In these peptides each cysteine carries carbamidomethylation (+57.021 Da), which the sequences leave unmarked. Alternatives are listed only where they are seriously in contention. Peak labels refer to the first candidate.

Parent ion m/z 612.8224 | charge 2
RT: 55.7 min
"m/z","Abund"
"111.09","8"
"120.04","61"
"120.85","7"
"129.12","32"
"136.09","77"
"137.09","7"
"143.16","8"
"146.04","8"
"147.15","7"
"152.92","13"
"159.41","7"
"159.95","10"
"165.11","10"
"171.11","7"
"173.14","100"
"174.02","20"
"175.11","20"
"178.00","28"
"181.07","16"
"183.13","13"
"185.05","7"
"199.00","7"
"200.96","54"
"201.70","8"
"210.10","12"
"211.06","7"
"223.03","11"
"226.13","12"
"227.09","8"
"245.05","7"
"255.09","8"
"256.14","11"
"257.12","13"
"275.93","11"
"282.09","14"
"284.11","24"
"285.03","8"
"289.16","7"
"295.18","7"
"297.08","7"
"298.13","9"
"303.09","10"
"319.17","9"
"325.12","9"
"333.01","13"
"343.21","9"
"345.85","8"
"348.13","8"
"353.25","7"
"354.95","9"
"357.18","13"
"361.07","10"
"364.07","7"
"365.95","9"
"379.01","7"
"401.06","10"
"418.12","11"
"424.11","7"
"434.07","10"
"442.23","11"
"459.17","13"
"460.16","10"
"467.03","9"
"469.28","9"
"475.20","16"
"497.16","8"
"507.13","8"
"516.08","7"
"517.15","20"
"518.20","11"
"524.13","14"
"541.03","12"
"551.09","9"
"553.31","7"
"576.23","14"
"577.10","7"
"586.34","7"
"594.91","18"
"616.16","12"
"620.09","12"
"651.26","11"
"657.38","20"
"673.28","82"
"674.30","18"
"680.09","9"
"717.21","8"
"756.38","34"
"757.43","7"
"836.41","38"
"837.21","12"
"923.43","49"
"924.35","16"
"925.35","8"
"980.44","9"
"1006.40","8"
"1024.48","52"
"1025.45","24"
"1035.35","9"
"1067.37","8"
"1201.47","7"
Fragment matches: 175.11 -> y1 +R | 517.15 -> y4 +GWV | 673.28 -> y6 +GV | 836.41 -> y7 +Y | 923.43 -> y8 +S | 1024.48 -> y9 +T | 200.96 -> b2 +SL | 256.14 -> y2-H2O | 257.12 -> y2-NH3 | 442.23 -> y3-H2O | 1006.40 -> y9-H2O | 183.13 -> b2-H2O | 284.11 -> b3-H2O | 173.14 -> a2 | 361.07 -> a4 | 136.09 -> imm Y | 674.30 -> y6 M+1 | 924.35 -> y8 M+1 | 1025.45 -> y9 M+1
Likeliest peptide: SLTSYGVGWVR, 99%
Formula: C56H85N15O16
Theoretical neutral mass: 1223.6299 Da
Precursor error: +0.3 ppm
Bonds covered: 6 of 10
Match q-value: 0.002
Observed mass: 1223.630 Da
Order not fixed by the main ion series: S1-L2, G6-V7, G8-V10

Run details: Proteins were cut into peptides with trypsin. Fragmentation = HCD. The fragment scans are low resolution (about ±0.5 m/z).